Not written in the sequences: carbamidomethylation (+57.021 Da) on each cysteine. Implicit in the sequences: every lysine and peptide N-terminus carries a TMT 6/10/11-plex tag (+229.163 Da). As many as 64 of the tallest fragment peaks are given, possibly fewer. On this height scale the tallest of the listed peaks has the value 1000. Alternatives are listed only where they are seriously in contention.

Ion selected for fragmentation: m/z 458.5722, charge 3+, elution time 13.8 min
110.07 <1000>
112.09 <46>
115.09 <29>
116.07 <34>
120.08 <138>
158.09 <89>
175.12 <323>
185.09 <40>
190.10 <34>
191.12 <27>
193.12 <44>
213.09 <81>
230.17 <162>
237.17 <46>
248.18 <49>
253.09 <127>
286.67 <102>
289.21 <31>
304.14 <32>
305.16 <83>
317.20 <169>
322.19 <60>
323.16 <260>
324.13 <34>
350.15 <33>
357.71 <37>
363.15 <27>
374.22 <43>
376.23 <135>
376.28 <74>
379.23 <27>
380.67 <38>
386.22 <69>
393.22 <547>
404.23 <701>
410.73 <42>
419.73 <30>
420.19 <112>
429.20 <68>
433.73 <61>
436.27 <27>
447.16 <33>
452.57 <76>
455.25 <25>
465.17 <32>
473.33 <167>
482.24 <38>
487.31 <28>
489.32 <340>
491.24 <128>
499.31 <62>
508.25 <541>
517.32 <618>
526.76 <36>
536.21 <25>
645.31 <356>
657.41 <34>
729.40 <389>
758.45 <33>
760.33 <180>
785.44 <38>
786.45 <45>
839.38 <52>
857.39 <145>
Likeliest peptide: SSLPDHDAFR 0.99
Modifications: only the fixed ones; Elemental formula: C57[13C]4H93N16[15N]O19; Theoretical neutral mass: 1372.6938 Da; Share of listed intensity explained: 87%; Cleavages seen: 9 of 9; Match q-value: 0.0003; From protein: A-kinase anchoring protein 8 (AKAP8, A0A8V0XM32); Observed mass: 1372.695 Da
Interpreted peaks:
175.12  y1
322.19  y2
393.22  y3
508.25  y4
645.31  y5
323.16  y5++
760.33  y6
380.67  y6++
857.39  y7
429.20  y7++
317.20  b1
404.23  b2
517.32  b3
729.40  b5
433.73  b6++
491.24  b7++
526.76  b8++
158.09  y1-NH3
305.16  y2-NH3
839.38  y7-H2O
420.19  y7-H2O++
386.22  b2-H2O
499.31  b3-H2O
482.24  b7-H2O++
289.21  a1
376.23  a2
489.32  a3
452.57  precursor-H2O+++
185.09  internal PD-CO
213.09  internal PD
253.09  internal DH
324.13  internal HDA
350.15  internal PDH
465.17  internal PDHD
536.21  internal PDHDA
110.07  imm. H
112.09  imm. R-NH3
120.08  imm. F
230.17  whole tag

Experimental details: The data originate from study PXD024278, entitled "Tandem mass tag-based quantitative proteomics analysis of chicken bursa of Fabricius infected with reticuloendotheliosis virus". Organism of origin: Gallus gallus. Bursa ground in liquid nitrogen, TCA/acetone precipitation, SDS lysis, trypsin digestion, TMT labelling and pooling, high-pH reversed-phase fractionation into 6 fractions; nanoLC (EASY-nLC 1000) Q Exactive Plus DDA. The sample: strain: specific-pathogen-free chicken; material: bursa of Fabricius; fraction: 8. The sample was digested using trypsin. Instrument: Q Exactive Plus, HCD.